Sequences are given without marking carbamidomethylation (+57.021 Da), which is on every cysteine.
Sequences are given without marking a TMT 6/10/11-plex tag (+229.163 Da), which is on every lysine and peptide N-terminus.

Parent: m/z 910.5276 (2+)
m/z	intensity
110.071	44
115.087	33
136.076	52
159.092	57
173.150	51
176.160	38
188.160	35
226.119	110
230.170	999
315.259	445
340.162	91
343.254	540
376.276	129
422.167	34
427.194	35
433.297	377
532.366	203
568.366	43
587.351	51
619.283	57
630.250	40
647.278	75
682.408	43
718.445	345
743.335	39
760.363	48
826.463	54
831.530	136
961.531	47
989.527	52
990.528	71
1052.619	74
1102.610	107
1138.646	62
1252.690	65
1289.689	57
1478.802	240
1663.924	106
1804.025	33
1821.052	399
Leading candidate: LPQNSGYIWVGK
How sure: 99%
Modified residues: only the fixed ones
Monoisotopic mass: 1819.0398 Da
Precursor mass error: +0.5 ppm
Share of listed intensity explained: 74%
Cleavages seen: 9 of 11
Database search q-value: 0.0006
Assignments:
ion	m/z
imm Y	136.076
imm W	159.092
PQ internal	226.119
cleaved tag	230.170
a1	315.259
PQN internal	340.162
b1	343.254
y1	376.276
NSGY internal	422.167
PQNS internal	427.194
y2	433.297
y3	532.366
b3	568.366
PQNSGY internal	647.278
b4	682.408
y4	718.445
b6	826.463
y5	831.530
a7	961.531
b7	989.527
b8	1102.610
y8	1138.646
y9	1252.690

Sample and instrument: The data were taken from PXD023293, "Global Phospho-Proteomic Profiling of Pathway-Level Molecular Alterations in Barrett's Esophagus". Sample source (organism): Homo sapiens. Experimental condition: material: esophageal biopsy; multiplexed: Barrett's esophagus, paired adjacent normal and non-Barrett's control biopsies. The digest was prepared with trypsin. Which instrument? Q Exactive HF-X. Where isotope peaks gave a fragment's charge, it was converted to its singly charged m/z.